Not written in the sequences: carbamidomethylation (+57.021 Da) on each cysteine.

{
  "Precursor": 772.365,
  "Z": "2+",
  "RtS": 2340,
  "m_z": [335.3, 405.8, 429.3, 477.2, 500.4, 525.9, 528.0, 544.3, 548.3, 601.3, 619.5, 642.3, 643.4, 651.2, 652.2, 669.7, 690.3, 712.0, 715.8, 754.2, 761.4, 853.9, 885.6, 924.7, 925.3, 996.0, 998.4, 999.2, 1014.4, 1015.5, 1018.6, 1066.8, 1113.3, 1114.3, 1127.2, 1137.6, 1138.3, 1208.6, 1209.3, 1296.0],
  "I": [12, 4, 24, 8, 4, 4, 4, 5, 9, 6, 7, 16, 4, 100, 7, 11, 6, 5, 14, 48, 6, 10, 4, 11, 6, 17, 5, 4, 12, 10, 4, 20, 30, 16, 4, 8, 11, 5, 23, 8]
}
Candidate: [Acetyl]-AEPGEDAAAAAAAASTK, firm, 99%
Mods: acetylation on the N-terminus | Formula: C63H102N18O27 | Theoretical neutral mass: 1542.7162 Da | Cleavages seen: 11 of 16 | Order not fixed by the main ion series: P3-E5, D6-A7, S15-K17
Fragment annotation:
335.3	y3
477.2	y5
548.3	y6
601.3	y7-H2O
619.5	y7
642.3	y15-H2O++
651.2	y15++
690.3	y8
712.0	b7
715.8	y16++
761.4	y9
925.3	b10
1018.6	y12
1138.3	b13
1209.3	b14

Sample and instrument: Taxonomy: Oryza sativa. Sample conditions: material: undifferentiated cultured cells; extract: tryptic digest; fraction: SCX flow-through. Protein digestion was performed with trypsin. These are CID spectra acquired on LTQ Orbitrap. Fragment m/z values are accurate only to about 0.5.